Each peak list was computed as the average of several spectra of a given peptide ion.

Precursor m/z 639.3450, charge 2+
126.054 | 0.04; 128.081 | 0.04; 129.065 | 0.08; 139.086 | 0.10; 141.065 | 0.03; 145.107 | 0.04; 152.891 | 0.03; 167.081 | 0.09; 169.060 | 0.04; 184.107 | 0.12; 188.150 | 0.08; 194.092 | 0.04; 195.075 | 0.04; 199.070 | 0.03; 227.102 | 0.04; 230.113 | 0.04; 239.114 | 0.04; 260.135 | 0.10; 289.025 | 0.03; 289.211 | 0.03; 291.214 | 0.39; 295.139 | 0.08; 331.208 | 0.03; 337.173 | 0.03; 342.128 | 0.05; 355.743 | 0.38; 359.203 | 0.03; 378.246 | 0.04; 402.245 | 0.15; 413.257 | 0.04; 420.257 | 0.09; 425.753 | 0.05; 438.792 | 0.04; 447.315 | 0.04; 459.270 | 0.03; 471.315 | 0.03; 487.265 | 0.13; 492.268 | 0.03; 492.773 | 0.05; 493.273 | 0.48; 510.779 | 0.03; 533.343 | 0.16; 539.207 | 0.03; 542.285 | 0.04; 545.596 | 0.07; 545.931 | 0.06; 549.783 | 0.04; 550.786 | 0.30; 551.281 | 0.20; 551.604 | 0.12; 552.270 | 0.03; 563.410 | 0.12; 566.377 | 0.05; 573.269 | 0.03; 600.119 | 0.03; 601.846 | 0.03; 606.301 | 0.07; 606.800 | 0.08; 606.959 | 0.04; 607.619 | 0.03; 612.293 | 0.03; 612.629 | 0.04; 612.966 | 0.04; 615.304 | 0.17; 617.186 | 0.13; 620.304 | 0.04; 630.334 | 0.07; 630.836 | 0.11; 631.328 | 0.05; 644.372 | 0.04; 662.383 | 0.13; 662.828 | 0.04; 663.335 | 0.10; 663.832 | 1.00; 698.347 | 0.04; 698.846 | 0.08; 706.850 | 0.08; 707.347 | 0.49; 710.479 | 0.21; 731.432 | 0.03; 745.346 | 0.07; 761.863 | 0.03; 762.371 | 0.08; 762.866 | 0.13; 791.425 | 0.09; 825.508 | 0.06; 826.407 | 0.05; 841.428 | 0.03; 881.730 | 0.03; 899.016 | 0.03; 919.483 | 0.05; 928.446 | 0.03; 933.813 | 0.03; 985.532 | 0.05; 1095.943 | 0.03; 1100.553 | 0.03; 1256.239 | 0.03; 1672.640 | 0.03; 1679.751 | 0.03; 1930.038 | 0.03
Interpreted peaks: 291.214 = y1+ | 420.257 = y2+ | 533.343 = y3+ | 662.383 = y4+ | 791.425 = y5+ | 919.483 = y6+ | 260.135 = b1+ | 359.203 = b2+ | 487.265 = b3+ | 745.346 = b5+ | 402.245 = y2-H2O+ | 644.372 = y4-H2O+ | 331.208 = a2+ | 459.270 = a3+ | 630.334 = p-H2O++ | 630.836 = p-NH3++ | 145.107 = tag ion | 631.328 = p-NH3++ isotope
Interpretation: (itraq4)-DVQEEIEK(itraq4)
Match probability: 99%
Could also be: none
Formula: C49[13C]6H92N12[15N]2O20
Explained intensity: 20%
Backbone bonds with an ion: 7 of 7
Residues whose order the peaks leave open: none

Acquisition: The biological source of the sample is Plasmodium falciparum. Fragmentation: HCD.